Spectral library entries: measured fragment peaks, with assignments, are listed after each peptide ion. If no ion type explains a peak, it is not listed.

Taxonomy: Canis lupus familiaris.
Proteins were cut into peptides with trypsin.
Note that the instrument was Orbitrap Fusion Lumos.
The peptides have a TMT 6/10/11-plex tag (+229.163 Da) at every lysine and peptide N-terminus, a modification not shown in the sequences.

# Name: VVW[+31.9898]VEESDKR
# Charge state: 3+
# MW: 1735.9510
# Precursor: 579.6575
102.0549|6 <Imm-E>
158.0920|5 <y1-NH3>
175.1188|23 <y1>
230.1700|59 <whole tag>
301.2434|10 <a1>
318.1441|5 <int. VW[+31.9898]>
329.2386|21 <b1>
423.2365|4 <y5-H2O^2+>
428.3073|13 <b2>
532.3763|100 <y2>
630.3763|4 <y3-NH3>
646.3769|32 <b3>
655.3333|6 <y8^2+>
734.4365|11 <y4>
745.4458|18 <b4>
863.4790|12 <y5>
874.4896|14 <b5>
1003.5324|8 <b6>
1091.5913|7 <y7>
1205.5887|27 <b8>
1292.6345|18 <y8-NH3>
1408.7262|21 <y9>
P(correct): 90%

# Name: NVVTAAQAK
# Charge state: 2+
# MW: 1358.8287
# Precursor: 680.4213
230.1705|100 <whole tag>
271.1397|6 <int. AAQ>
316.2191|13 <a1>
344.2139|57 <b1>
376.2764|45 <y1>
415.2879|44 <a2>
443.2831|61 <b2>
447.3145|27 <y2>
514.3568|12 <a3>
542.3521|43 <b3>
575.3729|25 <y3>
643.4014|38 <b4>
646.4108|27 <y4>
671.9103|28 <parent-NH3^2+>
714.4374|28 <b5>
717.4478|19 <y5>
785.4749|25 <b6>
818.4965|50 <y6>
913.5336|14 <b7>
917.5667|39 <y7>
1016.6378|17 <y8>
P(correct): 99%

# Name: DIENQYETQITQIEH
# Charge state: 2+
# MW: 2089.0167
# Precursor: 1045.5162
101.0708|5 <Imm-Q>
110.0710|29 <Imm-H>
136.0754|23 <Imm-Y>
156.0764|97 <y1>
212.1027|7 <int. TQ-H2O>
230.1131|30 <int. TQ>
230.1699|23 <whole tag>
243.1084|6 <int. NQ>
267.1085|48 <y2-H2O>
285.1190|31 <y2>
293.1129|10 <int. YE>
325.1866|11 <int. TQI-H2O>
343.1967|10 <int. TQI>
345.1973|42 <b1>
359.1574|4 <int. ETQ>
398.2038|11 <y3>
430.2864|12 <a2>
458.2815|21 <b2>
509.2348|6 <y4-NH3>
559.3269|6 <a3>
587.3237|43 <b3>
627.3078|8 <y5>
673.3717|7 <a4>
701.3669|34 <b4>
801.4316|13 <a5>
829.4259|100 <b5>
964.4947|10 <a6>
975.4589|5 <b6-NH3>
992.4902|52 <b6>
1104.5060|6 <b7-NH3>
1121.5305|47 <b7>
1204.5747|13 <b8-H2O>
1222.5793|23 <b8>
1322.6487|5 <a9>
1332.6287|7 <b9-H2O>
1350.6398|22 <b9>
1564.7739|5 <b11>
P(correct): 99%